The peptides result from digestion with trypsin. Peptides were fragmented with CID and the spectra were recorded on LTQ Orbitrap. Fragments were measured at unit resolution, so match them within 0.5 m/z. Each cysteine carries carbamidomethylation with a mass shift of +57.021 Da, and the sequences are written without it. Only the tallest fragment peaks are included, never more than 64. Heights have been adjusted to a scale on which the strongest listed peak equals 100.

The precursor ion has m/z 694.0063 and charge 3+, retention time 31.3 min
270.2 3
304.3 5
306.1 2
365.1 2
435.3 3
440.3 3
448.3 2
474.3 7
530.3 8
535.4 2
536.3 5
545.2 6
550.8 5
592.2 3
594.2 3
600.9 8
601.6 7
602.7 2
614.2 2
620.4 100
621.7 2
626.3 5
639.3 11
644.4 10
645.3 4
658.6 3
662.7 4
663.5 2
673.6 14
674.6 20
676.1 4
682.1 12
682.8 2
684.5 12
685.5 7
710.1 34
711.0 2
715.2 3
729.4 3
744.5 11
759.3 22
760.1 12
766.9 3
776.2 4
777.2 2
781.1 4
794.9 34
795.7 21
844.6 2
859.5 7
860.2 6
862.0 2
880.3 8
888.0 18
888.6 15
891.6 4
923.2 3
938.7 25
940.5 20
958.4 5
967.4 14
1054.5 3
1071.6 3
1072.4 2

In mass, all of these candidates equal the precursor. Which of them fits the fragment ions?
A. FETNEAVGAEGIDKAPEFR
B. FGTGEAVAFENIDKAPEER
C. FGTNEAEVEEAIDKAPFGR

The answer is B. The matched b and y ions number 7 for A, 22 for B and 6 for C.

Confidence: high
Matched peaks:
- 306.1: b3
- 530.3: y4
- 536.3: y9^2
- 545.2: b6-H2O
- 600.9: y10^2
- 674.6: y11^2
- 710.1: y12^2
- 715.2: b8-H2O
- 729.4: y6
- 759.3: y13^2
- 794.9: y14^2
- 859.5: y15^2
- 888.0: y16^2
- 938.7: y17^2
- 940.5: y8-NH3
- 967.4: y18^2
- 1071.6: y9
- 1072.4: y9 isotope